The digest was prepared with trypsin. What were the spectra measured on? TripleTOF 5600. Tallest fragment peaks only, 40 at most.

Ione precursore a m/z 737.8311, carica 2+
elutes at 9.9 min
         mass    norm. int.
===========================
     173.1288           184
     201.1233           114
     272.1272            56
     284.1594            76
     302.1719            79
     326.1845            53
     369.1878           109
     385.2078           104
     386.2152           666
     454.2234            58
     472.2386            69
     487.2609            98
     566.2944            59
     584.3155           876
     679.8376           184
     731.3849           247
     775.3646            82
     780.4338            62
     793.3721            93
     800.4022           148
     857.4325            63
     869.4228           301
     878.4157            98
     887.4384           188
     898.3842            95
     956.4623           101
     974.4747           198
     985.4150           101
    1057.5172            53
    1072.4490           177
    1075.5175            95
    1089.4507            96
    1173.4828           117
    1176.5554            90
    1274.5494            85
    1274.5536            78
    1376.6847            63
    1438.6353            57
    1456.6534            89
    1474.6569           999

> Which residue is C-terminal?
The residue is arginine (R).

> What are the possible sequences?
1. SLTTSSS(+79.97)FPTPGGR, probability 99%

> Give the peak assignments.
173.1288 a2
201.1233 b2
284.1594 b3-H2O
302.1719 b3
369.1878 y4-NH3
385.2078 b4-H2O
386.2152 y4
472.2386 b5-H2O
487.2609 y5
584.3155 y6
731.3849 y7
793.3721 b8-H3PO4
800.4022 y8-H3PO4
887.4384 y9-H3PO4
898.3842 y8
974.4747 y10-H3PO4
985.4150 y9
1072.4490 y10
1075.5175 y11-H3PO4
1089.4507 b10
1176.5554 y12-H3PO4
1274.5494 y12
1474.6569 precursor

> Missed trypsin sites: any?
Zero missed sites.

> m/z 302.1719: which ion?
m/z 302.1719 corresponds to b3, i.e. the first 3 residues (SLT), charge 1+.

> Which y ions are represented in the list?
y4, y5, y6, y7, y8, y9, y10 and y12.

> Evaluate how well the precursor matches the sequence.
The error is -1.7 ppm relative to the theoretical m/z of 737.8323.